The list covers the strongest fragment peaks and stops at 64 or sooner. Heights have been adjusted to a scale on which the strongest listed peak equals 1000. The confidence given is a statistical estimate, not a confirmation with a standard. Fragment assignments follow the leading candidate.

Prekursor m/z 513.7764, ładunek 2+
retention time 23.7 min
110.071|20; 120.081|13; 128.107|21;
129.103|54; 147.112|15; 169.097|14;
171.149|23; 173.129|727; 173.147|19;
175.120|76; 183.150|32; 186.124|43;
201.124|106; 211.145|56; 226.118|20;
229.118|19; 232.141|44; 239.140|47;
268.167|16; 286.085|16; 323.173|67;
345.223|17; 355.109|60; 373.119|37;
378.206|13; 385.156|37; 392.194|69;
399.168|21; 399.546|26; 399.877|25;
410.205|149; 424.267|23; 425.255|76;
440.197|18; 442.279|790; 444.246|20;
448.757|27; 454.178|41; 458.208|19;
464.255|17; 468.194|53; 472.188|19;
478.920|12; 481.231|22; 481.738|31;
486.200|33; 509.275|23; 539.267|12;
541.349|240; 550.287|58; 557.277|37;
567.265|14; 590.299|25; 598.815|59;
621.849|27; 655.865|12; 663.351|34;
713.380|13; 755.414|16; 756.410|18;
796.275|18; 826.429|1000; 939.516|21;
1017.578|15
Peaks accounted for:
  175.120 y(1)
  232.141 y(2)
  345.223 y(3)
  442.279 y(4)
  541.349 y(5)
  826.429 y(8)
  939.516 y(9)
  201.124 b(2)
  486.200 b(5)
  424.267 y(4)-H2O
  425.255 y(4)-NH3
  468.194 b(5)-H2O
  567.265 b(6)-H2O
  173.129 a(2)
  458.208 a(5)
  183.150 internal PI-CO
  211.145 internal PI
  268.167 internal PIG
  286.085 internal D(-h2o)GM
  385.156 internal D(-h2o)GMV
  399.168 internal ID(-h2o)GM
Candidate peptides:
1) SID(-h2o)GMVPIGR - 85%
Mods: dehydration on D3; Chemical formula: C44H75N13O13S; Theoretical neutral mass: 1025.5328 Da; Mass error: +5.3 ppm; Share of listed intensity explained: 72%; Backbone bonds with an ion: 7 of 9; Species: Acididesulfobacillus acetoxydans; Observed mass: 1025.538 Da

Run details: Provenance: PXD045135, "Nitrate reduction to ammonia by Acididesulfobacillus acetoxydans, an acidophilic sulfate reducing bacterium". Species: Acididesulfobacillus acetoxydans. enzyme=trypsin. The mass spectrometer used was Orbitrap Exploris 480, with HCD as the fragmentation method.